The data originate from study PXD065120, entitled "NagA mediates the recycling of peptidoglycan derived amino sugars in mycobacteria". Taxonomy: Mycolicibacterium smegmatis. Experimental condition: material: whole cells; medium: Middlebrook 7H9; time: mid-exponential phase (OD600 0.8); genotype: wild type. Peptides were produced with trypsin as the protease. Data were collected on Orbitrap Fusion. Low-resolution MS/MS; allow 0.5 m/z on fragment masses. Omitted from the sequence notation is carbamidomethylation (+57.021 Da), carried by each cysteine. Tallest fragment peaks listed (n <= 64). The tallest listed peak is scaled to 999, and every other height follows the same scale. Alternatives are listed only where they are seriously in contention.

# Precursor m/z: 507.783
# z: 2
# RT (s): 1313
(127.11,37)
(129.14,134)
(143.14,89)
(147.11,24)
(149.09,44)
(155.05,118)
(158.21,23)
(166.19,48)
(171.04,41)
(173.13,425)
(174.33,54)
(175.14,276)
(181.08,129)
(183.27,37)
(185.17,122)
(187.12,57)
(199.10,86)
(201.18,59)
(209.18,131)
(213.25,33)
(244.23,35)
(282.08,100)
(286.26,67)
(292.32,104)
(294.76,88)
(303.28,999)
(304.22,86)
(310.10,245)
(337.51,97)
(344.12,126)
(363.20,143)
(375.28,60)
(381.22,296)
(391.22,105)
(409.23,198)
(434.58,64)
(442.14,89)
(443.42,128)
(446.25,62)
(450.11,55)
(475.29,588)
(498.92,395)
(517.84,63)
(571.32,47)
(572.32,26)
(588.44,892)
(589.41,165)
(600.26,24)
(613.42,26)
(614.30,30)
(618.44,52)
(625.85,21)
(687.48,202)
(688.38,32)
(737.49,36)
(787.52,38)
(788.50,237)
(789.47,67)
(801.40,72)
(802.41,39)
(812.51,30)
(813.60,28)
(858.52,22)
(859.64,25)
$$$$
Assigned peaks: y1 at 175.14; y2 at 303.28; y4 at 475.29; y5 at 588.44; y5^2 at 294.76; y6 at 687.48; y7 at 788.50; y8^2 at 443.42; y1-NH3 at 158.21; y2-NH3 at 286.26; y5-NH3 at 571.32; b2-H2O at 209.18; b3-H2O at 310.10; b4-H2O at 409.23; a2 at 199.10; a8 at 812.51; precursor-H2O^2 at 498.92; y5+i at 589.41; y6+i at 688.38; y7+i at 789.47
Peptide: EPTVIGDKR
Posterior probability: 0.99
Theoretical neutral mass: 1013.5506 Da
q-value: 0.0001
Measured neutral mass: 1013.551 Da
Order not fixed by the main ion series: G6-D7